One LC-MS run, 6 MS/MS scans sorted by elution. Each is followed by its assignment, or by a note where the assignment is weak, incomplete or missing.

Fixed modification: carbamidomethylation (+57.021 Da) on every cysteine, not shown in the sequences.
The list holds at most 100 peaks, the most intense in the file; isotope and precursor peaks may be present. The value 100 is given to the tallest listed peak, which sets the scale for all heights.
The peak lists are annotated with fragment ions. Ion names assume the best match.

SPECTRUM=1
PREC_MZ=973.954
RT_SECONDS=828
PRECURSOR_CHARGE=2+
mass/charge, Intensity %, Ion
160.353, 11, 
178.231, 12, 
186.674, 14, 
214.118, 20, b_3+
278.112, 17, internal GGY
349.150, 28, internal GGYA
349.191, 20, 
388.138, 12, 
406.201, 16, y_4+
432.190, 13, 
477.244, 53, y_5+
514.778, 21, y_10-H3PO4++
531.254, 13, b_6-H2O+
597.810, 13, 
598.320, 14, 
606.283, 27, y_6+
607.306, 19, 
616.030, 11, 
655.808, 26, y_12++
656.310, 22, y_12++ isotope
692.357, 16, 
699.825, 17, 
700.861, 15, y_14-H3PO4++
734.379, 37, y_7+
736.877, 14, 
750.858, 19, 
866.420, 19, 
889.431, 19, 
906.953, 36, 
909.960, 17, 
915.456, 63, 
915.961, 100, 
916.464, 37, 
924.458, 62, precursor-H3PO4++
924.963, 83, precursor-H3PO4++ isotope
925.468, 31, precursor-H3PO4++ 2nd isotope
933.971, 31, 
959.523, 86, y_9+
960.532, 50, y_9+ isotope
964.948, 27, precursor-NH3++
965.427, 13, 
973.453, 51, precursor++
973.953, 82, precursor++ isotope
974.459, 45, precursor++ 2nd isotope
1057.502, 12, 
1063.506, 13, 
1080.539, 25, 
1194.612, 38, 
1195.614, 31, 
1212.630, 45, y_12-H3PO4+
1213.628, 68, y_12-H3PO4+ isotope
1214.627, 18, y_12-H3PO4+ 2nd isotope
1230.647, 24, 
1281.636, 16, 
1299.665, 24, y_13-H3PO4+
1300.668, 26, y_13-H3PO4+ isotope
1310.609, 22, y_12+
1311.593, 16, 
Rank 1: VGGYATSPSS[+79.9663]PKKEASSGR as its M+1 isotope [fairly high]
Explained intensity: 59% | Protein: Isoform 3 of Echinoderm microtubule-associated protein-like 2 (Eml2, Q7TNG5-3) | Observed mass: 1945.893 Da (M+1 peak) | Order taken from the database: V1-G3, Y4-S7, P8-S10, P11-K12, S16-R19

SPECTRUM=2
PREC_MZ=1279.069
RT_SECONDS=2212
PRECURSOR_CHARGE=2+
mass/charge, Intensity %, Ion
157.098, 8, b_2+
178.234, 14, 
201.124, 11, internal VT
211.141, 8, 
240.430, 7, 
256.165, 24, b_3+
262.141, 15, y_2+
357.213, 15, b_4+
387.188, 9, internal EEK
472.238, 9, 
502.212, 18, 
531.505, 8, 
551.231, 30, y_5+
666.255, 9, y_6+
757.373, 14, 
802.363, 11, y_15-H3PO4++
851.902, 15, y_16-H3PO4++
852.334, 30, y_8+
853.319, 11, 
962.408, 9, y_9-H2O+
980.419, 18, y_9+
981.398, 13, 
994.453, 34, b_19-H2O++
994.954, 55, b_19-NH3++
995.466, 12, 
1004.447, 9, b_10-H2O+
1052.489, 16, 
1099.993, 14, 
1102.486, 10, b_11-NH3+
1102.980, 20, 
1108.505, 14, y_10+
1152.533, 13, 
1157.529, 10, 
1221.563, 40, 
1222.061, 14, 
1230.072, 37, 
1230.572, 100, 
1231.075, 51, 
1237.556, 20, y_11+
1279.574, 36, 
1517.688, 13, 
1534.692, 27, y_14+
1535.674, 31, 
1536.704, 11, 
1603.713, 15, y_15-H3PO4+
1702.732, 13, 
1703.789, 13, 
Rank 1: GVVTNGLDVS[+79.9663]PAEEKKGEDSSDDK as its M+1 isotope [high]
Explained intensity: 42% | Protein: Neurofilament medium polypeptide (Nefm, P08553) | Observed mass: 2556.123 Da (M+1 peak) | Order taken from the database: G1-V2, N5-S10, P11-E13, G17-E18, S20-D22, D23-K24

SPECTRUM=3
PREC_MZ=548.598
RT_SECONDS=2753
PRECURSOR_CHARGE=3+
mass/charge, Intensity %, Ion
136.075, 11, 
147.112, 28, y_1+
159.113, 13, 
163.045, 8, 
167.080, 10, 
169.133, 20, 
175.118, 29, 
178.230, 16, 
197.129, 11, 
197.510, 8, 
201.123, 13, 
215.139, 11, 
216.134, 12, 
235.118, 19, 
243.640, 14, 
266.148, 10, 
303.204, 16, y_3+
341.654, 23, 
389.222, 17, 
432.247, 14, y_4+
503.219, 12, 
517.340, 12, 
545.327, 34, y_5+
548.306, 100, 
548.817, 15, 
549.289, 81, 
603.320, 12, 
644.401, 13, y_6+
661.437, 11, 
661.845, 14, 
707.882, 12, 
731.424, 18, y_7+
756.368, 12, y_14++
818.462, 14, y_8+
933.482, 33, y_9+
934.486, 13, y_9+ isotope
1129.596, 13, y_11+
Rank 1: MSKS[+79.9663]PVDSSVLEGVK as its M+1 isotope [fairly high]; else MS[+79.9663]KSPVDSSVLEGVK as its M+1 isotope [very low]
The site of the modification is ambiguous.
Explained intensity: 29% | Protein: PEX5-related protein (Pex5l, Q8C437) | Observed mass: 1642.772 Da (M+1 peak) | Order taken from the database: S2-S4, P5-V6, G13-V14

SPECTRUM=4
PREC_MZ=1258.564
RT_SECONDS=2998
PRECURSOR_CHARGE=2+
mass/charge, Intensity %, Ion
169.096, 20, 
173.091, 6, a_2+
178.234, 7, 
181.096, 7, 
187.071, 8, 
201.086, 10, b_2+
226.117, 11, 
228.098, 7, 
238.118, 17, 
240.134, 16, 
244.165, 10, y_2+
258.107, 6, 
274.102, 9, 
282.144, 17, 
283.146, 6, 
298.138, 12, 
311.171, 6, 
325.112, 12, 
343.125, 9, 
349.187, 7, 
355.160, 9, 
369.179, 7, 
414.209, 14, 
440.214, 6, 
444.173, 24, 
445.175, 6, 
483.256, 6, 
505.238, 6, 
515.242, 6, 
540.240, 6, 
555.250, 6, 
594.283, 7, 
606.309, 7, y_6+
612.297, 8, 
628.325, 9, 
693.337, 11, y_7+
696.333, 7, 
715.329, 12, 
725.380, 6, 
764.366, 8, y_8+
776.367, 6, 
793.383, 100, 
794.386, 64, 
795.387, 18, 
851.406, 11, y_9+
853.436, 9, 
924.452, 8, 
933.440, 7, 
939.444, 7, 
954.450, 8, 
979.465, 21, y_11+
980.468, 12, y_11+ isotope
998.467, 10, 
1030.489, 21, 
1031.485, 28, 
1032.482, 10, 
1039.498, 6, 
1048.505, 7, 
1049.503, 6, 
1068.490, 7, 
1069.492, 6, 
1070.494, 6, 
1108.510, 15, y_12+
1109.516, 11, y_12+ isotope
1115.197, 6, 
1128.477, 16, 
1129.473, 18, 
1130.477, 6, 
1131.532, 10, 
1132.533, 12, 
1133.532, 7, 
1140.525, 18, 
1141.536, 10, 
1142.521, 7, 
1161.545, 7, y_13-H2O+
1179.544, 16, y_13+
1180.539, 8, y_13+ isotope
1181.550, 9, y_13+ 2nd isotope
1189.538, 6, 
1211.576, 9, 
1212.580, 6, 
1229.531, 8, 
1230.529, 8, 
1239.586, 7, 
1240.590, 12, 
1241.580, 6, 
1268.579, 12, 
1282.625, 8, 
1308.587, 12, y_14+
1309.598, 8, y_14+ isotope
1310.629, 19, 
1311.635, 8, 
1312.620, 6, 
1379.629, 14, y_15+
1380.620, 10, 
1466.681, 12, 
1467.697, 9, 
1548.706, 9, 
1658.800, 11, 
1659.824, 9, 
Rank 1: AEAEPAEPSSPAAEAEGASASSTSSPK [fairly high]
Explained intensity: 17% | Protein: Myristoylated alanine-rich C-kinase substrate (Marcks, P26645) | Observed mass: 2515.113 Da | Order taken from the database: A1-E2, A3-A12, G17-A18, S22-S25, P26-K27

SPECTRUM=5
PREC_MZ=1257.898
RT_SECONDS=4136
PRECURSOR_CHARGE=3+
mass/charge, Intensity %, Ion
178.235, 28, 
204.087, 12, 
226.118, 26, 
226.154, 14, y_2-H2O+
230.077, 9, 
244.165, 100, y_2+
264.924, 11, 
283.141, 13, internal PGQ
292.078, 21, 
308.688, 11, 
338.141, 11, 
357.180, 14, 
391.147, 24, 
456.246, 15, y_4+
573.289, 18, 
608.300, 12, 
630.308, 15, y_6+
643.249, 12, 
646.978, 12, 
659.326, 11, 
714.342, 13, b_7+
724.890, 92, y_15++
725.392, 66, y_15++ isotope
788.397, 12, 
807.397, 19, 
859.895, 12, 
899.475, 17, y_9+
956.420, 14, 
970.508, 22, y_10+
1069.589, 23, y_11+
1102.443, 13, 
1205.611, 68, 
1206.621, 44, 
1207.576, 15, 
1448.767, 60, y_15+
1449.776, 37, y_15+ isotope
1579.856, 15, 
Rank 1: VETPGTEEEEEEEEAS[+79.9663]PLQEPPGQVAGIVSSPDPK as its M+1 isotope [low]; else VET[+79.9663]PGTEEEEEEEEASPLQEPPGQVAGIVSSPDPK as its M+1 isotope [very low]
The site of the modification is ambiguous.
Observed mass: 3770.672 Da (M+1 peak)

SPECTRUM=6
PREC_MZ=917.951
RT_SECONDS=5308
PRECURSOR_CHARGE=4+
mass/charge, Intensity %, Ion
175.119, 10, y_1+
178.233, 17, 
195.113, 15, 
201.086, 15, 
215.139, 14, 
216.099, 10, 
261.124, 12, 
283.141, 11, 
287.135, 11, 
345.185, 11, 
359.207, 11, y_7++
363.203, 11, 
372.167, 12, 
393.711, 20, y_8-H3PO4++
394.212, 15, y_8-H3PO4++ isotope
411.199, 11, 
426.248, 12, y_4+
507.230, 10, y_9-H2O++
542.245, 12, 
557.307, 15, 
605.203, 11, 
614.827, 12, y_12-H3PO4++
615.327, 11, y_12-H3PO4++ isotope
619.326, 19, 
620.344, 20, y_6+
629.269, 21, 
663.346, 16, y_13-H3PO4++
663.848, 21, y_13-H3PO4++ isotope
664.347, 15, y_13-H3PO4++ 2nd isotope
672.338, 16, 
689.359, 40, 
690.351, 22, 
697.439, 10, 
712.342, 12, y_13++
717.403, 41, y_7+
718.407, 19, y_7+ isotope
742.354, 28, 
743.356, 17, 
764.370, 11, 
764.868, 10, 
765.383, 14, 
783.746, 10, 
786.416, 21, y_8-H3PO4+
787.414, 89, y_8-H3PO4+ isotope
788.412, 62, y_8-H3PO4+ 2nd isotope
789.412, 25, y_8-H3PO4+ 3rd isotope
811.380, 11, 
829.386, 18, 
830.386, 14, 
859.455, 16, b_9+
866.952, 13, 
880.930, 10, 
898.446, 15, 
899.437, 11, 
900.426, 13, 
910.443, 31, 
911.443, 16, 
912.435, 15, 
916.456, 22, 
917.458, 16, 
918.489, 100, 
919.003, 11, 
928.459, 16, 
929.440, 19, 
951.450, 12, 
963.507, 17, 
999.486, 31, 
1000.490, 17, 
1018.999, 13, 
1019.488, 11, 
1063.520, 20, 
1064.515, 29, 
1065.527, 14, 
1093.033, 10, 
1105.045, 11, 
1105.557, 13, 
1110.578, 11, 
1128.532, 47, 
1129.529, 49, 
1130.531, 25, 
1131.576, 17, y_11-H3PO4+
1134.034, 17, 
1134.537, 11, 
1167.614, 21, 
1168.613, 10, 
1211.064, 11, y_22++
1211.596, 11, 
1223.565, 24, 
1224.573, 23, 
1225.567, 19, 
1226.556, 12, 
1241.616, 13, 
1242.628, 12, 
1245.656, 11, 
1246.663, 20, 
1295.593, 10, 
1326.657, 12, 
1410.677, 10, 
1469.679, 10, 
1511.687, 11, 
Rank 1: GIPPPPQTAPPPPPAPYYFDSGPPPTFS[+79.9663]PPPPPGR as its M+1 isotope [fairly high]
Explained intensity: 27% | Protein: SH3 and multiple ankyrin repeat domains protein 3 (Shank3, Q4ACU6) | Observed mass: 3667.775 Da (M+1 peak) | Order taken from the database: G1-A9, P14-G22, P23-S28, P32-G34

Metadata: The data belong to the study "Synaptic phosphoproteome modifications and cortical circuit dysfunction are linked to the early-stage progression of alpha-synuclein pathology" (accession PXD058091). The sample derives from Mus musculus. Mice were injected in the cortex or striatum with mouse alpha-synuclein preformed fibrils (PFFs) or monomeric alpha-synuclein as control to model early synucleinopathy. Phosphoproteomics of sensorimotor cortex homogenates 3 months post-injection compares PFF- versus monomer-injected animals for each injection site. Sample details: strain: C57; material: sensorimotor cortex homogenate; treatment: alpha-synuclein preformed fibrils; time: 3 months post-injection; extract: phosphopeptide enrichment (PolyMAC). Digestion enzyme: trypsin. These are HCD spectra acquired on Orbitrap Fusion Lumos.